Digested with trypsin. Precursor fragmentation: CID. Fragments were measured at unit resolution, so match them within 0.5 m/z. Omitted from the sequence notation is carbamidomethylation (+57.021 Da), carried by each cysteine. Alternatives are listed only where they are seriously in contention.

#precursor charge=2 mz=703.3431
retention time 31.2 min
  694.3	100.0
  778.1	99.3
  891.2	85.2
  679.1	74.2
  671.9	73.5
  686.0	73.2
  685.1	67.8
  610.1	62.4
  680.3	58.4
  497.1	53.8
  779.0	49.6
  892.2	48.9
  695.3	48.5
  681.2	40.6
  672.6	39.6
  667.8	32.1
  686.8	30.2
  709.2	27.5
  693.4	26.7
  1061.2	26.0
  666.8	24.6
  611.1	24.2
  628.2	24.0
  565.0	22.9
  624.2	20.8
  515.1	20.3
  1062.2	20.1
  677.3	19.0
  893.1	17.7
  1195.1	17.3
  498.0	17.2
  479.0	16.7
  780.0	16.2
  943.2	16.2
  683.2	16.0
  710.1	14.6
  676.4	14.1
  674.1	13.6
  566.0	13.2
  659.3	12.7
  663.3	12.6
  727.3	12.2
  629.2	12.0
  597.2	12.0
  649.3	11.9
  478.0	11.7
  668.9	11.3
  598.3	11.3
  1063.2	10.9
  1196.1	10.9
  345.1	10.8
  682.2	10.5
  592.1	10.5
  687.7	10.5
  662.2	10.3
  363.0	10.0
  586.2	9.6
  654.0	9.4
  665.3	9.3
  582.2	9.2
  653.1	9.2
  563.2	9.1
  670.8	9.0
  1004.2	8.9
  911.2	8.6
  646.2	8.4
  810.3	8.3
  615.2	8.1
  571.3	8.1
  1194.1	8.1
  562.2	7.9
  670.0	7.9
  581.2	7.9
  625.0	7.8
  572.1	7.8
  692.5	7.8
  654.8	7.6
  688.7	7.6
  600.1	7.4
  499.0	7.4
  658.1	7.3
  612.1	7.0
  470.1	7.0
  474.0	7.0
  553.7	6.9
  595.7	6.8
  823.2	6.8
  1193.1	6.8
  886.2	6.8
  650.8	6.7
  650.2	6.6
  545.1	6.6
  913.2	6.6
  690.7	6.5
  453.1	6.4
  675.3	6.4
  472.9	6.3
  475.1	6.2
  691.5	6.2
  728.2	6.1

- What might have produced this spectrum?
  GTGEGLIVNSDSEK (confident)

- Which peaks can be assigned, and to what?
  694.3 precursor-H2O++
778.1 y7
891.2 y8
679.1 y6
610.1 b7-H2O
497.1 b6-H2O
779.0 y7 iso1
892.2 y8 iso1
709.2 b8-H2O
1061.2 y10
611.1 b7-H2O iso1
628.2 b7
565.0 y5
624.2 y12++
515.1 b6
1062.2 y10 iso1
498.0 b6-H2O iso1
710.1 b8-H2O iso1
727.3 b8
629.2 b7 iso1
478.0 y4
345.1 b4 or y3-H2O
363.0 y3
1004.2 y9
911.2 b10-NH3
600.1 a7
595.7 y11++
823.2 b9-H2O
728.2 b8 iso1

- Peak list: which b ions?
  b6, b7 and b8.

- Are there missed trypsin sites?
  No site was missed.